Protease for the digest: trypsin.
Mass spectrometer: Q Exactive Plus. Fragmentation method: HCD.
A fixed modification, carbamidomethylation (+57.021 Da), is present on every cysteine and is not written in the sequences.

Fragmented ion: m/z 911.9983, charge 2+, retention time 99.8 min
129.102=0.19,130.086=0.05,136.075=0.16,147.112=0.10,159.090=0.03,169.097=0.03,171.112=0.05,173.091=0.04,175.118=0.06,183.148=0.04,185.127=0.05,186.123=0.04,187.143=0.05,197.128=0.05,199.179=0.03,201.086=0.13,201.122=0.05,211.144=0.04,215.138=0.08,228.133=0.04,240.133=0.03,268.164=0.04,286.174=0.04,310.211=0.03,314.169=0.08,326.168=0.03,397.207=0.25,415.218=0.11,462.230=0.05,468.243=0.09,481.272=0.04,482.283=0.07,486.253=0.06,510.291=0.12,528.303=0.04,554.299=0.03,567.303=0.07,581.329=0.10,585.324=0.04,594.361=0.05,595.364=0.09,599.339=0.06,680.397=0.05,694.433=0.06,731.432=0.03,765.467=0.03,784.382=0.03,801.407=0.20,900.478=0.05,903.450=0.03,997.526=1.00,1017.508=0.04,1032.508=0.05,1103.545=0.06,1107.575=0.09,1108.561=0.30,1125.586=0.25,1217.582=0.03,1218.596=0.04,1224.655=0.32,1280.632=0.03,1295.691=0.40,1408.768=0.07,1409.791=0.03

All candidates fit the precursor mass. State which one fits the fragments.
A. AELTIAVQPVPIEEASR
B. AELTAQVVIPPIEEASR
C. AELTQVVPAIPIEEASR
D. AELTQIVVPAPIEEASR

A, which is AELTIAVQPVPIEEASR. Count the b and y ions that match: 14 for A, 8 for B, 7 for C and 7 for D.

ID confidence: confident
Fragment matches:
m/z 997.526: y9
m/z 1295.691: y12
m/z 1224.655: y11
m/z 1108.561: y10-NH3
m/z 397.207: b4-H2O
m/z 1125.586: y10
m/z 801.407: y7
m/z 201.086: b2
m/z 510.291: b5-H2O
m/z 415.218: b4
m/z 581.329: b6-H2O
m/z 1107.575: y10-H2O
m/z 215.138: int. LT
m/z 314.169: b3
m/z 1408.768: y13
m/z 175.118: y1
m/z 599.339: b6
m/z 171.112: int. AV
m/z 197.128: int. PV
m/z 462.230: y4
m/z 680.397: b7-H2O
m/z 900.478: y8
m/z 185.127: int. IA
m/z 187.143: int. LT-CO
m/z 183.148: int. PI-CO
m/z 286.174: a3
m/z 211.144: int. PI
m/z 528.303: b5
m/z 173.091: a2
m/z 228.133: int. VQ
m/z 784.382: y7-NH3
m/z 310.211: int. VPI